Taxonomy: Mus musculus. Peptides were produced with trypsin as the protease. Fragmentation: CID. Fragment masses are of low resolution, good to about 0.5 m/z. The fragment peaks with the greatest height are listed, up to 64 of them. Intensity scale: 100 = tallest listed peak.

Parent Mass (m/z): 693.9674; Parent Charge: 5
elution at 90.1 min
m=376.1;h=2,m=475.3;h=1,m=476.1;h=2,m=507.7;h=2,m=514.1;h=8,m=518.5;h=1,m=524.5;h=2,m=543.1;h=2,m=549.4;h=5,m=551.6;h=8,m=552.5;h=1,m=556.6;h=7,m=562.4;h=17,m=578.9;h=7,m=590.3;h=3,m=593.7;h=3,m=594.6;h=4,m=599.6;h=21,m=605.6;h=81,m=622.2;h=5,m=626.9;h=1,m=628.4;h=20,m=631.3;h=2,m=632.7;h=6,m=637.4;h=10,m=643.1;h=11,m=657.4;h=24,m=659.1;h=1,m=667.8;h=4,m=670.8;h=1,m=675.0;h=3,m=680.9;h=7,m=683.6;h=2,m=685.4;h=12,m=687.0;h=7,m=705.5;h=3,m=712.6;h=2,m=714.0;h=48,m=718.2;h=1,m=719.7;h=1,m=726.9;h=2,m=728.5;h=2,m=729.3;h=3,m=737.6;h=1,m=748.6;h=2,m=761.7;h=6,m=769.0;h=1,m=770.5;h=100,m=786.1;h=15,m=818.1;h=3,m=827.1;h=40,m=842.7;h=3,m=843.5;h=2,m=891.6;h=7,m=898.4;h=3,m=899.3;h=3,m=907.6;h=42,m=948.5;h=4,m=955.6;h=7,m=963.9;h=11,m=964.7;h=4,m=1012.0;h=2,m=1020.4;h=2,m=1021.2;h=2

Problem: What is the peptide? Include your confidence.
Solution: {"(tmt)-QFAGPHFAAVNSNNEIIITDFHNHSVK(tmt)": 0.99}

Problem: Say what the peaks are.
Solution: y11++ (770.5), y10++ (714.0), b15++ (907.6), y12++ (827.1), y9++ (657.4), b10++ (628.4), y3+ (562.4), b13++ (786.1), b11++ (685.4), b16++ (963.9), y13++ (891.6), y14++ (948.5)

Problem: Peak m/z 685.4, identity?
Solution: That peak, m/z 685.4, is b11++: the first 11 residues (QFAGPHFAAVN), charge 2+.